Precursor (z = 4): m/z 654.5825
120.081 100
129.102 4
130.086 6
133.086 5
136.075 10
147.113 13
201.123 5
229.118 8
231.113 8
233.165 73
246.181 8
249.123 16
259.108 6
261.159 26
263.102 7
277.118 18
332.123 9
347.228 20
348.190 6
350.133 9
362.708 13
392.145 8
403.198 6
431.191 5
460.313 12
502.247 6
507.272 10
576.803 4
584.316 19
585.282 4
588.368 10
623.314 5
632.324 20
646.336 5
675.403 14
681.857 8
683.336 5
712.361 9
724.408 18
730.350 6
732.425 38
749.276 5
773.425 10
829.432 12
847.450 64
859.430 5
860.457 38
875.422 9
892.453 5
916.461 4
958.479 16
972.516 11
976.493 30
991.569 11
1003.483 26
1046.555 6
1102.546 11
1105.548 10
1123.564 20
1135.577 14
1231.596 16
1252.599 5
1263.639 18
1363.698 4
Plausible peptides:
#1 FISSVTSHIYQVEFEDGSQLTVK with an M+1 precursor (very likely, 90%)
PTMs: none | Chemical formula: C118H180N28O39 | Explained intensity: 70% | Backbone bonds with an ion: 17 of 22 | Protein's organism: Homo sapiens | Precursor neutral mass: 2614.301 Da (M+1 peak)
Peak annotations:
* 120.081 = imm F
* 129.102 = y1-H2O
* 130.086 = y1-NH3
* 136.075 = imm Y
* 147.113 = y1
* 201.123 = int. IS
* 229.118 = int. VE
* 233.165 = a2
* 246.181 = y2
* 249.123 = int. EF-CO
* 259.108 = int. EF-H2O
* 261.159 = b2
* 277.118 = int. EF
* 347.228 = y3
* 348.190 = b3
* 392.145 = int. FED
* 460.313 = y4
* 588.368 = y5
* 623.314 = b11-H2O^2+
* 632.324 = b11^2+
* 675.403 = y6
* 681.857 = b12^2+
* 732.425 = y7
* 829.432 = y8-H2O
* 847.450 = y8
* 859.430 = b8
* 875.422 = b15-H2O^2+
* 958.479 = y9-H2O
* 972.516 = b9
* 976.493 = y9
* 1105.548 = y10-H2O
* 1123.564 = y10
* 1135.577 = b10
* 1252.599 = y11
* 1263.639 = b11

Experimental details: This one is from Homo sapiens. Proteins were proteolysed with trypsin. Spectra were acquired by HCD fragmentation.